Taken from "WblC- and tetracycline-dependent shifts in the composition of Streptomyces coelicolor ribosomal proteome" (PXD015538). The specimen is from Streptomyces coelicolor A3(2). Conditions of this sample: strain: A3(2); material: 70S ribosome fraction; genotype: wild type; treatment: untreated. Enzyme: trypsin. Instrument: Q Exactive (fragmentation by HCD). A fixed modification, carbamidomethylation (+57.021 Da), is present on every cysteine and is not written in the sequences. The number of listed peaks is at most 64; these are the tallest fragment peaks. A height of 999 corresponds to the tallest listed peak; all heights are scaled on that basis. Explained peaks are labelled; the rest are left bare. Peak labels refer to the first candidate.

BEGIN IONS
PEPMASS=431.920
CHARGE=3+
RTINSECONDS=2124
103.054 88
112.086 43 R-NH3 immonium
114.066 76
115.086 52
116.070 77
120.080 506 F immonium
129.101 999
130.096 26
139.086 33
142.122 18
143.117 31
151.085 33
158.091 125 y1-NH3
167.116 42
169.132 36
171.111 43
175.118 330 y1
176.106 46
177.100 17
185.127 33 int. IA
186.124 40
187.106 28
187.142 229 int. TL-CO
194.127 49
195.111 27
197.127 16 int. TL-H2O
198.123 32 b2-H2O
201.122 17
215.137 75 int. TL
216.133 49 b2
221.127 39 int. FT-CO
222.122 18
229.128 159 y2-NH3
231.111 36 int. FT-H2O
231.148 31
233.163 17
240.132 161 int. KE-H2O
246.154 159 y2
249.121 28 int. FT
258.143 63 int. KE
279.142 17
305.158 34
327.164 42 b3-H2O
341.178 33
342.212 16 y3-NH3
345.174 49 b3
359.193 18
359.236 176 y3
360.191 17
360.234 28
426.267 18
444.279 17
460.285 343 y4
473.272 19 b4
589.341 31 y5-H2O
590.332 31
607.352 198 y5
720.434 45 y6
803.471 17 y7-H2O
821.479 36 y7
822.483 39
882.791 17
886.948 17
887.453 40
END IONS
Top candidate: SKEKTLFTIAR
Conf.: 0.98
Formula: C58H100N16O17
Monoisotopic mass: 1292.7452 Da
Bonds covered: 9 of 10
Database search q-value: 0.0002
Protein's organism: Streptomyces coelicolor
Observed mass: 1292.738 Da